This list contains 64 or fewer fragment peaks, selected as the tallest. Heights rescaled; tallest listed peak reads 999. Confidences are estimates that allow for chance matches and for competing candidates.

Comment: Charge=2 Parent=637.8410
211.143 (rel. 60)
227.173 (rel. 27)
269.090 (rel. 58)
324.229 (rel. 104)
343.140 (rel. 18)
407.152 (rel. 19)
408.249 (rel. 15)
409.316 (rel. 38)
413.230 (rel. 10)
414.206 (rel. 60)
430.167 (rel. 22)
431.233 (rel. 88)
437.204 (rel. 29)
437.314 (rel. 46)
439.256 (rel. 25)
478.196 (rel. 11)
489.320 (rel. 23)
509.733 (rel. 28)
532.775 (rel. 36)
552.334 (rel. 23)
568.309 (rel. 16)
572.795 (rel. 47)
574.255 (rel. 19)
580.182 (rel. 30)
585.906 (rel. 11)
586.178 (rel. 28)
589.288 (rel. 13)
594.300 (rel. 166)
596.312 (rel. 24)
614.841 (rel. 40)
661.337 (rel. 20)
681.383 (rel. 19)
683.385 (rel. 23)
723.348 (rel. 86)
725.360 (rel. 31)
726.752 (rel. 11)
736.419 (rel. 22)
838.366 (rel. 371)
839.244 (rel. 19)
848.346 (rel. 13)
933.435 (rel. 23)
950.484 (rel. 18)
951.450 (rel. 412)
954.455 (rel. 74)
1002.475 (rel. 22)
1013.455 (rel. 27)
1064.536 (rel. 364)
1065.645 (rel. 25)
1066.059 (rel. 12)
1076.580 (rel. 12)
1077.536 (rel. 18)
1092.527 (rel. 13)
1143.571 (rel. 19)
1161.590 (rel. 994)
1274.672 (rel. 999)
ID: LPLLDEYNAAR
Reliability: 0.99
Modifications: none
Monoisotopic mass: 1273.6667 Da
Mass error: +0.6 ppm
Intensity explained: 83%
Bonds covered: 7 of 10
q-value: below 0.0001
Taxon: Flavobacterium johnsoniae
Order not shown by the fragments: N8-R11
Marked peaks:
211.143 (rel. 60) (b2)
227.173 (rel. 27) (unassigned)
269.090 (rel. 58) (unassigned)
324.229 (rel. 104) (b3)
343.140 (rel. 18) (unassigned)
407.152 (rel. 19) (unassigned)
408.249 (rel. 15) (unassigned)
409.316 (rel. 38) (a4)
413.230 (rel. 10) (unassigned)
414.206 (rel. 60) (y4-NH3)
430.167 (rel. 22) (unassigned)
431.233 (rel. 88) (y4)
437.204 (rel. 29) (unassigned)
437.314 (rel. 46) (b4)
439.256 (rel. 25) (internal PLLD)
478.196 (rel. 11) (internal EYNA)
489.320 (rel. 23) (unassigned)
509.733 (rel. 28) (unassigned)
532.775 (rel. 36) (y9 2+)
552.334 (rel. 23) (b5)
568.309 (rel. 16) (unassigned)
572.795 (rel. 47) (y10-NH3 2+)
574.255 (rel. 19) (unassigned)
580.182 (rel. 30) (unassigned)
585.906 (rel. 11) (unassigned)
586.178 (rel. 28) (unassigned)
589.288 (rel. 13) (unassigned)
594.300 (rel. 166) (y5)
596.312 (rel. 24) (unassigned)
614.841 (rel. 40) (unassigned)
661.337 (rel. 20) (unassigned)
681.383 (rel. 19) (b6)
683.385 (rel. 23) (unassigned)
723.348 (rel. 86) (y6)
725.360 (rel. 31) (unassigned)
726.752 (rel. 11) (unassigned)
736.419 (rel. 22) (unassigned)
838.366 (rel. 371) (y7)
839.244 (rel. 19) (unassigned)
848.346 (rel. 13) (unassigned)
933.435 (rel. 23) (y8-H2O)
950.484 (rel. 18) (unassigned)
951.450 (rel. 412) (y8)
954.455 (rel. 74) (unassigned)
1002.475 (rel. 22) (unassigned)
1013.455 (rel. 27) (unassigned)
1064.536 (rel. 364) (y9)
1065.645 (rel. 25) (unassigned)
1066.059 (rel. 12) (unassigned)
1076.580 (rel. 12) (unassigned)
1077.536 (rel. 18) (unassigned)
1092.527 (rel. 13) (unassigned)
1143.571 (rel. 19) (y10-H2O)
1161.590 (rel. 994) (y10)
1274.672 (rel. 999) (prec)

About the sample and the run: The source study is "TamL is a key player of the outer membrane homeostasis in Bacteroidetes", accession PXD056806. The sample is from Flavobacterium johnsoniae. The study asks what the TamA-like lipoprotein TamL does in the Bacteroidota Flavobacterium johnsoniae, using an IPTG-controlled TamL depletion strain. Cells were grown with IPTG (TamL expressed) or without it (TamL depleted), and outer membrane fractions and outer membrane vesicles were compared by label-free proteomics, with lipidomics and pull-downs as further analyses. Conditions of this sample: medium: CYE medium. The digestion used trypsin. The measurements were made on timsTOF Pro.